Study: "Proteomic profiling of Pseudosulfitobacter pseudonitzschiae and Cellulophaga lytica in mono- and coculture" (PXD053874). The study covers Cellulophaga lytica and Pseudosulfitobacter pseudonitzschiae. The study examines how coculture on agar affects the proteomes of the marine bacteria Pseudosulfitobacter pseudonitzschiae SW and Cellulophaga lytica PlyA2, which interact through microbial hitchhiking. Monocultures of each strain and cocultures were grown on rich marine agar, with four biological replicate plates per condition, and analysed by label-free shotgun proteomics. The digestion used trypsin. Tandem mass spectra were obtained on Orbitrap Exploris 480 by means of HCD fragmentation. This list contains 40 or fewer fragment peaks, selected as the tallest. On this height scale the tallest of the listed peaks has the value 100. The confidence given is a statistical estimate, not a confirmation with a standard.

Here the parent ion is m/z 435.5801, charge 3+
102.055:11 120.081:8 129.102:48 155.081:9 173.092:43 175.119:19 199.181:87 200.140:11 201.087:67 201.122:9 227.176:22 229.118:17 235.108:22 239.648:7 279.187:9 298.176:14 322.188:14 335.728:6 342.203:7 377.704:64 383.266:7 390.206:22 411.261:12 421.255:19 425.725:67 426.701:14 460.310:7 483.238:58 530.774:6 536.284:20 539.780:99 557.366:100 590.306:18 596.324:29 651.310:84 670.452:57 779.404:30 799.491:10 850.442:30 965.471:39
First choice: IILDAKDDVFR
Match confidence: 0.99
Mass error: +3.7 ppm
Matched intensity: 57%
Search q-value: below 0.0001
From protein: Plasmid pRiA4b Orf3-like domain-containing protein (Celly_0090, F0RFW5)
Species: Cellulophaga lytica
Neutral mass: 1303.718 Da
Order not shown by the fragments: none
Fragment ions: 120.081 (immonium F); 175.119 (y1); 199.181 (a2); 200.140 (internal AK); 201.122 (internal LD-CO); 227.176 (b2); 229.118 (internal LD); 322.188 (y2); 342.203 (internal ILD); 390.206 (y6(2+)); 421.255 (y3); 425.725 (y7(2+)); 483.238 (y8(2+)); 530.774 (y9-H2O(2+)); 536.284 (y4); 539.780 (y9(2+)); 596.324 (y10(2+)); 651.310 (y5); 779.404 (y6); 850.442 (y7); 965.471 (y8)